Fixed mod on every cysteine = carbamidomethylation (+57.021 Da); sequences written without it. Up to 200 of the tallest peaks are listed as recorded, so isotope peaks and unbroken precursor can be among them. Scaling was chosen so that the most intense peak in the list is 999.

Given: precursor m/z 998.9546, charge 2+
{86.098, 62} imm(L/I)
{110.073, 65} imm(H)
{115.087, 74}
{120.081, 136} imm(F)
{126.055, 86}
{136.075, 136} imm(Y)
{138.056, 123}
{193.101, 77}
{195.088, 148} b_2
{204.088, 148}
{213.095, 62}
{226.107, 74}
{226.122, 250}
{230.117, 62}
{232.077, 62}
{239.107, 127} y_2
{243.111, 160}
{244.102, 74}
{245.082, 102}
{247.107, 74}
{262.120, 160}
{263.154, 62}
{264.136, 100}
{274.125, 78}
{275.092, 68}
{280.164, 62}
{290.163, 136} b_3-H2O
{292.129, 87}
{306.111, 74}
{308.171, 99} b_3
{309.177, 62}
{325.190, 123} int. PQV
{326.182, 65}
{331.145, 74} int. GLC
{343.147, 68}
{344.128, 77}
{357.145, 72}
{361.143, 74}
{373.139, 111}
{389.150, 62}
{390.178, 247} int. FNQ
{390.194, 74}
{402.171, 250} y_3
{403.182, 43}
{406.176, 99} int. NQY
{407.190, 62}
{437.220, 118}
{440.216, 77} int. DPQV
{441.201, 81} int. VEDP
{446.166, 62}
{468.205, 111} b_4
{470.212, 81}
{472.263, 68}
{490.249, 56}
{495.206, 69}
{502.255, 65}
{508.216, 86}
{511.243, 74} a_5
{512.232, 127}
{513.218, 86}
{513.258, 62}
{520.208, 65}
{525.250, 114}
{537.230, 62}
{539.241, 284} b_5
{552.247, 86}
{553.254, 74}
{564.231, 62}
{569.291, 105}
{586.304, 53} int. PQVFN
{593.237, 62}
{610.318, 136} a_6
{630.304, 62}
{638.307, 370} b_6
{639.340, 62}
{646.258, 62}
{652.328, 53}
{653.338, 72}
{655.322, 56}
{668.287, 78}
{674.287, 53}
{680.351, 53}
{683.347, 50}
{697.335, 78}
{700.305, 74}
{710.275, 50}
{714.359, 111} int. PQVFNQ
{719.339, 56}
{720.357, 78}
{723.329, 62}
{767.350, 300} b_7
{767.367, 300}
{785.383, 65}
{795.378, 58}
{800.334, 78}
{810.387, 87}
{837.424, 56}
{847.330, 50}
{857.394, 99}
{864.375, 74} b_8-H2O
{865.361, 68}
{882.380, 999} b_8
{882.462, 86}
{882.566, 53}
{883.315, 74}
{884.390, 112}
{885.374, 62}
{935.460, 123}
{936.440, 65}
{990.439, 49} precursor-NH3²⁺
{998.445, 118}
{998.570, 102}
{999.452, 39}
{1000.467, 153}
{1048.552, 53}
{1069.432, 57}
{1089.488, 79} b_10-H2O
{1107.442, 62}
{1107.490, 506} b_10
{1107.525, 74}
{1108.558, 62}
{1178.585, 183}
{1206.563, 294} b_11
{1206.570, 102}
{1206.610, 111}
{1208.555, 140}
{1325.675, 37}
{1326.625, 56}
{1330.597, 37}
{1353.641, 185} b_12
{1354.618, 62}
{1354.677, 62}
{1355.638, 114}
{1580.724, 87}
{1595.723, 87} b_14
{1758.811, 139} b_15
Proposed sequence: HGLCAVEDPQVFNQYGY (near certain, 99%)
Mass error: +8.1 ppm
Share of listed intensity explained: 40%
Bond coverage: 12 of 16
Neutral mass: 1995.895 Da
Specificity: one end was not made by the enzyme
Order not fixed by the main ion series: H1-G2, P9-Q10, N13-Q14, G16-Y17

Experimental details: The sample is from Schistosoma haematobium. Sample details: run type: fraction series; strain: Egyptian strain; extract: OFFGEL fraction, trypsin digest; fraction: 1. Cleaved with trypsin. Note that the instrument was TripleTOF 5600.